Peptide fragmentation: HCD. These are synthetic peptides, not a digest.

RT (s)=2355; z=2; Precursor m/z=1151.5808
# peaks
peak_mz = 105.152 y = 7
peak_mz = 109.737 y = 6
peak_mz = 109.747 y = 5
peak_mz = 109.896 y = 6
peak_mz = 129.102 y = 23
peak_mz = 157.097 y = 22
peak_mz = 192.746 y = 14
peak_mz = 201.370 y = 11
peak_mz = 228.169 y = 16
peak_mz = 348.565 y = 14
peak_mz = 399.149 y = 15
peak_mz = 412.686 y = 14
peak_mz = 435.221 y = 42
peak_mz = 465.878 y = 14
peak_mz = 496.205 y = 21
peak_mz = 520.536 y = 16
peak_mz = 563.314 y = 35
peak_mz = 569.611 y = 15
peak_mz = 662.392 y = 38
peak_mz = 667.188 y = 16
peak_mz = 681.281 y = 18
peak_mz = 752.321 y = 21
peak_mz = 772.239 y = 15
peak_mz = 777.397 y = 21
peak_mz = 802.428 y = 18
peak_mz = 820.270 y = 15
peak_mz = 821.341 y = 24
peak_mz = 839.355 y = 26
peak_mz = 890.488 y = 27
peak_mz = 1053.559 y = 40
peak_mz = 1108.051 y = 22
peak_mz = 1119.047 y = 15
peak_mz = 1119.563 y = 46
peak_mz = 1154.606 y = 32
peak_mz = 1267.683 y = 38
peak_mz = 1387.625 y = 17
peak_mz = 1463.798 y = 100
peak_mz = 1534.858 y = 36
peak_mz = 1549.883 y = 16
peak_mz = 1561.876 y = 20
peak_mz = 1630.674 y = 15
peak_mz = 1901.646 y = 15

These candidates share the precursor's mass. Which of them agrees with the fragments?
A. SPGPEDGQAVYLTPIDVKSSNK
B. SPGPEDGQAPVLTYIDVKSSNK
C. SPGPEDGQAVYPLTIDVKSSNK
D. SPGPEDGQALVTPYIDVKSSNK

Answer: B
Compare the matched b and y ions: 9 for A, 12 for B, 9 for C and 10 for D.

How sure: firm, 99%
Interpreted peaks: y13 = 1463.80 | y4 = 435.22 | y9 = 1053.56 | y11 = 1267.68 | y6 = 662.39 | y14 = 1534.86 | y5 = 563.31 | y10 = 1154.61 | y8 = 890.49 | b9 = 839.36 | b9-H2O = 821.34 | y1-H2O = 129.10 | y21++ = 1108.05 | a2 = 157.10 | y7 = 777.40 | internal PGPED = 496.21 | internal VK = 228.17 | internal GPED = 399.15